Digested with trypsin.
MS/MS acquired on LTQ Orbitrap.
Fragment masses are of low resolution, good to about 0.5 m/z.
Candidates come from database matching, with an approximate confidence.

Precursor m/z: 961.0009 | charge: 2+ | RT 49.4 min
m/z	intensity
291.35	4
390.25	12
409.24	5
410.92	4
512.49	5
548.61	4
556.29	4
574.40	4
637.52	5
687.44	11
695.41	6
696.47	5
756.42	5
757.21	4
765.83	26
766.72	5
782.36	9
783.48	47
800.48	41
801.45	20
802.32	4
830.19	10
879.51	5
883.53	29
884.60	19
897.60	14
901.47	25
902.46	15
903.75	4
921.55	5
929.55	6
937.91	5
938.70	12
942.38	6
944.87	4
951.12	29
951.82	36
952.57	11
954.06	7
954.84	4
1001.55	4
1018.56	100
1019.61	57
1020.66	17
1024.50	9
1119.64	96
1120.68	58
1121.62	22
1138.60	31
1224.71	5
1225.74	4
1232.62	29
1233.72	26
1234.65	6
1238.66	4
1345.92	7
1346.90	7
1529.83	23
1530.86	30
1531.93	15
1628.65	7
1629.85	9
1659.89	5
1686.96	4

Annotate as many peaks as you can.
y3 = 291.35; y7 = 695.41; y9 = 921.55; y10 = 1018.56; y11 = 1119.64; y17²⁺ = 879.51; y10-NH3 = 1001.55; a16 = 1659.89; b3 or y4 = 390.25; prec-H2O²⁺ = 951.82; y10 iso1 = 1019.61; y11 iso1 = 1120.68

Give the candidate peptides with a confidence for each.
YPELSLVTPPEFASVGSK (firm)

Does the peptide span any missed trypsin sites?
Zero.

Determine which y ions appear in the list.
y3, y7, y9, y10, y11 and y17.

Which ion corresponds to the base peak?
For m/z 1018.56, the assignment is y10: the last 10 residues (PPEFASVGSK), charge 1+.

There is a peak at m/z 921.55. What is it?
The peak at m/z 921.55 comes from y9, that is, the last 9 residues (PEFASVGSK), charge 1+.